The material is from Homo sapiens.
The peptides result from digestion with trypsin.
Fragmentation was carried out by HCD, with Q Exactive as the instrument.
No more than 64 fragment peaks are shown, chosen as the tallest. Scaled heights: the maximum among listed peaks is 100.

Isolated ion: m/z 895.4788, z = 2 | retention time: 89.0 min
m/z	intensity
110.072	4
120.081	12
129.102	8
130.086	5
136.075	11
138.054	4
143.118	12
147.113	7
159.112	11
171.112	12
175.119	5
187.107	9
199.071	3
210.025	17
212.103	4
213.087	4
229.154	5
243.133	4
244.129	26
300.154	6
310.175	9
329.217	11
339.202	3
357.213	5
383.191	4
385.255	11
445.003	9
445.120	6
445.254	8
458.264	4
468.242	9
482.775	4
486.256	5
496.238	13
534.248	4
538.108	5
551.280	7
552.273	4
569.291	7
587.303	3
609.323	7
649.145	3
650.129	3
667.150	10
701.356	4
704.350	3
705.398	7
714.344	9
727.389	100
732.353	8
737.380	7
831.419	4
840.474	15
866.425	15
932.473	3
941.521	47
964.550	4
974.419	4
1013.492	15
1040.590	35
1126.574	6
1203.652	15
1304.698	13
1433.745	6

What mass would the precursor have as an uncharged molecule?
A neutral mass of 1788.943 Da follows from (m/z − 1.00728) × 2.

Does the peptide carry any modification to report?
Nope.

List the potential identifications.
  SVGLETYVTIPNMPIR | high

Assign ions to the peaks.
y(6) = 727.39, y(8) = 941.52, y(9) = 1040.59, b(3) = 244.13, y(10) = 1203.65, y(7) = 840.47, y(11) = 1304.70, int(GL) = 171.11, int(GL-CO) = 143.12, a(2) = 159.11, Imm-Y = 136.08, a(4) = 329.22, y(3) = 385.26, b(2) = 187.11, b(5)-H2O = 468.24, b(7)-H2O = 732.35, b(6)-H2O = 569.29, y(12) = 1433.75, int(GLE) = 300.15, b(4) = 357.21, y(1) = 175.12, b(5) = 486.26, b(8)-H2O = 831.42, int(LE) = 243.13, int(PN) = 212.10, b(6) = 587.30, b(4)-H2O = 339.20, b(9)-H2O = 932.47